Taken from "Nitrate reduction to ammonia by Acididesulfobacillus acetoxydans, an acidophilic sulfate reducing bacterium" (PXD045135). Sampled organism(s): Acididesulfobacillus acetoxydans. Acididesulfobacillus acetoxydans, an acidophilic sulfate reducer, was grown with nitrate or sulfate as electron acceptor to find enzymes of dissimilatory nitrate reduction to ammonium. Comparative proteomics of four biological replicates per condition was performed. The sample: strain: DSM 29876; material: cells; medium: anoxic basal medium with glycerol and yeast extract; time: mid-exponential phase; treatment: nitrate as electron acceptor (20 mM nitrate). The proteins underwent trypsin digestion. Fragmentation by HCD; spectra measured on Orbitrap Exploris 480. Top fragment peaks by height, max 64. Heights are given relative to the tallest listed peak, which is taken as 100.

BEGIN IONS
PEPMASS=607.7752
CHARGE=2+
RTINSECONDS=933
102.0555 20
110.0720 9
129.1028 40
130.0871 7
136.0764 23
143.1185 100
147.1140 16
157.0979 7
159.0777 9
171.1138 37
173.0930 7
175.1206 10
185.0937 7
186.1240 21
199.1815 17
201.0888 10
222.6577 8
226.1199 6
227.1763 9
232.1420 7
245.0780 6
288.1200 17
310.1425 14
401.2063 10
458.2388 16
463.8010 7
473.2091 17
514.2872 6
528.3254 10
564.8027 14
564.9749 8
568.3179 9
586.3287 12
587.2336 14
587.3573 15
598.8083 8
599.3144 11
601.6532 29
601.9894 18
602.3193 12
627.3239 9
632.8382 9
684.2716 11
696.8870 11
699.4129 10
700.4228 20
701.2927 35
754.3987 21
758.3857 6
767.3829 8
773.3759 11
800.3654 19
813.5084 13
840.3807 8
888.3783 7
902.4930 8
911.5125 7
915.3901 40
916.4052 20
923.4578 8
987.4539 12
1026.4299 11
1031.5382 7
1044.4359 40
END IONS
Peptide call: GLEDVNNYM[Dioxidation]K
Confidence: very likely, 90%
Monoisotopic mass: 1213.5285 Da
Precursor mass error: +6.0 ppm
From protein: Uncharacterized protein (DEACI_2496, A0A8S0XXK7)
Protein positions: 53-62
Residues whose order the peaks leave open: G1-L2
Fragment assignments:
* 147.11 = y1 +K
* 310.14 = y2 +M[Dioxidation]
* 473.21 = y3 +Y
* 701.29 = y5 +NN
* 800.37 = y6 +V
* 915.39 = y7 +D
* 1044.44 = y8 +E
* 171.11 = b2 +GL
* 129.10 = y1-H2O
* 130.09 = y1-NH3
* 684.27 = y5-NH3
* 1026.43 = y8-H2O
* 888.38 = b8-NH3
* 143.12 = a2
* 102.06 = imm E
* 136.08 = imm Y